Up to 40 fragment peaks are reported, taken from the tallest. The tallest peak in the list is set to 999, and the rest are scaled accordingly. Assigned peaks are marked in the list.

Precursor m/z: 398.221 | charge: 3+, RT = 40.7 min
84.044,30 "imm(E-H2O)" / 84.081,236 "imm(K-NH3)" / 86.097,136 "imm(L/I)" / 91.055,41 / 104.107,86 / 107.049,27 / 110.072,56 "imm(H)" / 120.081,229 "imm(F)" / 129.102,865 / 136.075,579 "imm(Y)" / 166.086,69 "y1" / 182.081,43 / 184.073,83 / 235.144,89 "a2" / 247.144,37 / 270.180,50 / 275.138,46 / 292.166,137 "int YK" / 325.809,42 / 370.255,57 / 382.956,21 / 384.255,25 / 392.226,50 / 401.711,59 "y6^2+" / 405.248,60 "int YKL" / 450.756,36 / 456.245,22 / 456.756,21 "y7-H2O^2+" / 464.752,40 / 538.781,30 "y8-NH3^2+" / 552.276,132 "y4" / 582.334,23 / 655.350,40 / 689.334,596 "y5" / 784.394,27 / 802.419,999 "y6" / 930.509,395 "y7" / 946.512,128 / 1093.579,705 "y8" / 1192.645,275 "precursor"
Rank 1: VYKLHRETF (confident)
PTMs: none
Chemical formula: C56H85N15O14
Share of listed intensity explained: 73%
Protein match: G1/S-specific cyclin-E1 (CCNE1, P24864)
Protein positions: 158-166
Protein's organism: Homo sapiens
Measured neutral mass: 1191.641 Da
Residues whose order the peaks leave open: R6-T8

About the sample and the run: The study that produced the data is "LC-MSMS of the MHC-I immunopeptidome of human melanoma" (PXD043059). The biological source of the sample is Homo sapiens. Sample conditions: extract: MHC class I immunoprecipitated peptides. No protease was added before measurement. The instrument was orbitrap.